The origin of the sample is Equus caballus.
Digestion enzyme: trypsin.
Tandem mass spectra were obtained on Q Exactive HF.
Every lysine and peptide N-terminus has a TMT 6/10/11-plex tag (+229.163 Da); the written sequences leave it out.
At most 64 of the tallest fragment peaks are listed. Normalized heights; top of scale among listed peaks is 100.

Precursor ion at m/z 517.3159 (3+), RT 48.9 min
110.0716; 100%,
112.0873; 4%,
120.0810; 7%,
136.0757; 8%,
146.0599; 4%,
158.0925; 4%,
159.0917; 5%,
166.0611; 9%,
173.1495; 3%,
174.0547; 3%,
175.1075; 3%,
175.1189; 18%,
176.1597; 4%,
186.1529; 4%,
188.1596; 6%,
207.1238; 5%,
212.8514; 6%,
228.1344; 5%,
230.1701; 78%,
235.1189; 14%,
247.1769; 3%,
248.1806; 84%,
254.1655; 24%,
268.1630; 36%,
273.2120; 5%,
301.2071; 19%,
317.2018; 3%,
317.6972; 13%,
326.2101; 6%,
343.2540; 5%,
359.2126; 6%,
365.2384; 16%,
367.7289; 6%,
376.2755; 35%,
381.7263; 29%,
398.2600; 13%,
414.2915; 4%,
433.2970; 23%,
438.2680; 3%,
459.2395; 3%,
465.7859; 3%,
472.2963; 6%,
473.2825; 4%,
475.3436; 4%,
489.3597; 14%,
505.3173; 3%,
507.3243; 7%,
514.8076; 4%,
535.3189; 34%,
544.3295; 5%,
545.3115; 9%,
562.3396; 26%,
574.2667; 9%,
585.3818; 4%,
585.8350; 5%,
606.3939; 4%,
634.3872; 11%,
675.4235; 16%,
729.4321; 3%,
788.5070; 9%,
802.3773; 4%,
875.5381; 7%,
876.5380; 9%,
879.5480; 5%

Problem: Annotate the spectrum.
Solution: y1 +K = 376.28, y2 +G = 433.30, y3 +E = 562.34, y4 +I = 675.42, y5 +L = 788.51, b1 +A = 301.21, b2 +P = 398.26, b3 +H = 535.32, b3^2 = 268.16, b4 +V = 634.39, b4^2 = 317.70, b5^2 +Q = 381.73, b6 +L = 875.54, b6^2 = 438.27, y3-H2O = 544.33, y3-NH3 = 545.31, a1 = 273.21, a3 = 507.32, a4 = 606.39, PH-CO internal = 207.12, VQ internal = 228.13, PH internal = 235.12, Imm-H = 110.07, cleaved tag = 230.17

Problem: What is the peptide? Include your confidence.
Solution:
#1 APHVQLIEGK	0.99